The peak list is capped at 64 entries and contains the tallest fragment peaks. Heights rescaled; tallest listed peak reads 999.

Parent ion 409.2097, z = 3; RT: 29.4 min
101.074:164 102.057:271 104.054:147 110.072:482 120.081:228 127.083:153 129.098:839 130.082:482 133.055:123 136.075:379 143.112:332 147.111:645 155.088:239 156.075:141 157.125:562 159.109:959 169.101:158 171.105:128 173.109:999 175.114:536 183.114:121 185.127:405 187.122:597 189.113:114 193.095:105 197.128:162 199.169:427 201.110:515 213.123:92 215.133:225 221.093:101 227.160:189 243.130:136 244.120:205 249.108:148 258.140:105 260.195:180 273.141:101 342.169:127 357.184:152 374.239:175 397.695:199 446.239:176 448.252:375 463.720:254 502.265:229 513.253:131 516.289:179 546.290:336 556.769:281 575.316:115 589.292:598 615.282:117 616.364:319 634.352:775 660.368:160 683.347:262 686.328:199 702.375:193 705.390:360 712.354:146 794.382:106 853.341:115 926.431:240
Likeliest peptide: ISVDQHGDNLK
Probability: 99%
Modified residues: none; Molecular formula: C51H84N16O19; Theoretical neutral mass: 1224.6099 Da; Backbone bonds with an ion: 8 of 10; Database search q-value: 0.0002; Observed mass: 1224.607 Da; Cleavage: one end was not made by the enzyme
Peak annotations: 110.07 is imm H; 147.11 is y1; 183.11 is b2-H2O; 260.20 is y2; 374.24 is y3; 397.70 is y7-NH3++; 463.72 is y8++; 513.25 is y9++; 546.29 is y5; 556.77 is y10++; 683.35 is y6; 794.38 is y7-NH3; 926.43 is y8

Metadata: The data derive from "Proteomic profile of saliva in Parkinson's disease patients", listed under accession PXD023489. Species of origin: Homo sapiens. The sample: material: saliva. Digestion was done with trypsin. Mass spectrometer: Q Exactive.